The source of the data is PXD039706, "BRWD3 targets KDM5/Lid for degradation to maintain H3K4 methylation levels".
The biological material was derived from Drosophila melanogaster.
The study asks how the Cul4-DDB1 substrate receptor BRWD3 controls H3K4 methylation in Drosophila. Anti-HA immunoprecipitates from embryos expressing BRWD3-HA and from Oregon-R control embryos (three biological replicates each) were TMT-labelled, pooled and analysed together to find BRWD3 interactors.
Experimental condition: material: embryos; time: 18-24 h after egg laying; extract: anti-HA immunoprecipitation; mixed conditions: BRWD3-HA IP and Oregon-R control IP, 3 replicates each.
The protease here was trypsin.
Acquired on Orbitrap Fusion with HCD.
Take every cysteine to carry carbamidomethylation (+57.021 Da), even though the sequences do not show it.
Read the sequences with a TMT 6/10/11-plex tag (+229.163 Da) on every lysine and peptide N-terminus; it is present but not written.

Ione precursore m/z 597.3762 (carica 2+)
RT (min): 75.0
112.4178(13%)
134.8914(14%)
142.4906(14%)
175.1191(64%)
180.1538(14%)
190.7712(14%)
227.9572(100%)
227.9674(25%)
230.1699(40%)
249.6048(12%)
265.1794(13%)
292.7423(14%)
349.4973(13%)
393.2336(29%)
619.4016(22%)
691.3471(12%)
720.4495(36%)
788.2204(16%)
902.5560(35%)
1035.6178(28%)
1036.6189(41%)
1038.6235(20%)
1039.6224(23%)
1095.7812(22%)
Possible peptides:
#1 YLLTLSVR (confidence 95%)
Chemical formula: C53[13C]4H97N12[15N]O14
Calculated mass: 1192.7382 Da
Explained intensity: 36%
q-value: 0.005
Measured neutral mass: 1192.738 Da
Annotation: 175.1191 y1; 393.2336 b1; 619.4016 b3; 720.4495 b4; 902.5560 b6-H2O; 230.1699 cleaved tag